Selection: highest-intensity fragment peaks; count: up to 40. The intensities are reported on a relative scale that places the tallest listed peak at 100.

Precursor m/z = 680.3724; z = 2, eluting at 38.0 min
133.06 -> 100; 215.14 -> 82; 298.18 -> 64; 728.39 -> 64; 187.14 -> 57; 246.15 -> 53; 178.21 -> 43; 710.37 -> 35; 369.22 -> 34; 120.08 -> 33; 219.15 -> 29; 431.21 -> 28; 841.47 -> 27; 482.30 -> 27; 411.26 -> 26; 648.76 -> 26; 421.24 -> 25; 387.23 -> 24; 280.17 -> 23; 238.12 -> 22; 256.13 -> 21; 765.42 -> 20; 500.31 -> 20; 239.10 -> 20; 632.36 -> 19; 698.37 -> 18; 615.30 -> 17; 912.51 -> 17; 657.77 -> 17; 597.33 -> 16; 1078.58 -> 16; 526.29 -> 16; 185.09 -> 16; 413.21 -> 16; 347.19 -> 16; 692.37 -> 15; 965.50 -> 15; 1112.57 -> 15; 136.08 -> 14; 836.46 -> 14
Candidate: ITTDPTVLATTLN (99%)
Mods: none
Elemental formula: C59H102N14O22
Calculated monoisotopic mass: 1358.7293 Da
Explained intensity: 56%
Cleavages seen: 8 of 12
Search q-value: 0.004
Protein's organism: Homo sapiens
Cleavage: one end was not made by the enzyme
Peaks accounted for:
  133.06 y1
  187.14 a2
  215.14 b2
  246.15 y2
  298.18 b3-H2O
  347.19 y3
  387.23 int(LATT)
  411.26 int(PTVL)
  413.21 b4-H2O
  431.21 b4
  482.30 int(PTVLA)
  632.36 y6
  710.37 b7-H2O
  728.39 b7
  841.47 b8
  912.51 b9

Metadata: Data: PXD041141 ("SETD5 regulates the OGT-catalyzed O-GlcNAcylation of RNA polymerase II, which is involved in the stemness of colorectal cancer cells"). The origin of the sample is Homo sapiens. Sample details: material: cells; genotype: overexpression of Flag-tagged SETD5 and OGT; treatment: Thiamet-G (OGA inhibitor); extract: anti-FLAG immunoprecipitation, SETD5 gel band in-gel tryptic digest. Digestion: trypsin. Which instrument and fragmentation? Orbitrap Fusion Lumos and HCD.